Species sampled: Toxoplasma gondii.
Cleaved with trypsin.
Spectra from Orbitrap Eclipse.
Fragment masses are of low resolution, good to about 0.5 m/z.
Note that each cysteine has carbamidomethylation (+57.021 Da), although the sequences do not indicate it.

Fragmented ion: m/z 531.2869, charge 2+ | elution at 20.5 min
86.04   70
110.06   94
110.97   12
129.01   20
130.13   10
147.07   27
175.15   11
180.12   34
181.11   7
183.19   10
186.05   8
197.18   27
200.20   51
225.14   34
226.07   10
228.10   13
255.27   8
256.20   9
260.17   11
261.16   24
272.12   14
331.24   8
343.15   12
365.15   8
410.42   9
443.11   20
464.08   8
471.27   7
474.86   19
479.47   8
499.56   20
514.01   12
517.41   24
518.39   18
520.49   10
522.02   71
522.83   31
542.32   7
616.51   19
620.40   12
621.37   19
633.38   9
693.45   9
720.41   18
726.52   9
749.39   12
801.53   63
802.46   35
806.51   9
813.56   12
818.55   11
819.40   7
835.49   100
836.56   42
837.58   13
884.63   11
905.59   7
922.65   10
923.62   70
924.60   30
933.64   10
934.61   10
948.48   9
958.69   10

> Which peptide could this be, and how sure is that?
IM[Oxidation]GQVGEAIK
Conf.: confident

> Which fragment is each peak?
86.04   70 unknown
110.06   94 unknown
110.97   12 unknown
129.01   20 unknown
130.13   10 unknown
147.07   27 y1
175.15   11 unknown
180.12   34 unknown
181.11   7 unknown
183.19   10 unknown
186.05   8 unknown
197.18   27 unknown
200.20   51 unknown
225.14   34 unknown
226.07   10 unknown
228.10   13 unknown
255.27   8 unknown
256.20   9 unknown
260.17   11 y2
261.16   24 b2
272.12   14 unknown
331.24   8 y3
343.15   12 unknown
365.15   8 unknown
410.42   9 unknown
443.11   20 unknown
464.08   8 unknown
471.27   7 unknown
474.86   19 y9^2
479.47   8 unknown
499.56   20 unknown
514.01   12 unknown
517.41   24 y5
518.39   18 unknown
520.49   10 unknown
522.02   71 prec-H2O^2
522.83   31 unknown
542.32   7 unknown
616.51   19 y6
620.40   12 unknown
621.37   19 unknown
633.38   9 unknown
693.45   9 unknown
720.41   18 unknown
726.52   9 y7-H2O
749.39   12 unknown
801.53   63 y8
802.46   35 unknown
806.51   9 unknown
813.56   12 unknown
818.55   11 unknown
819.40   7 unknown
835.49   100 unknown
836.56   42 unknown
837.58   13 unknown
884.63   11 unknown
905.59   7 unknown
922.65   10 unknown
923.62   70 unknown
924.60   30 unknown
933.64   10 unknown
934.61   10 unknown
948.48   9 y9
958.69   10 unknown

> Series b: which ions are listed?
b2.

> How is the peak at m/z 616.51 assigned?
For m/z 616.51, the assignment is y6: the last 6 residues (VGEAIK), charge 1+.

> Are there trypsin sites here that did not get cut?
The peptide contains none.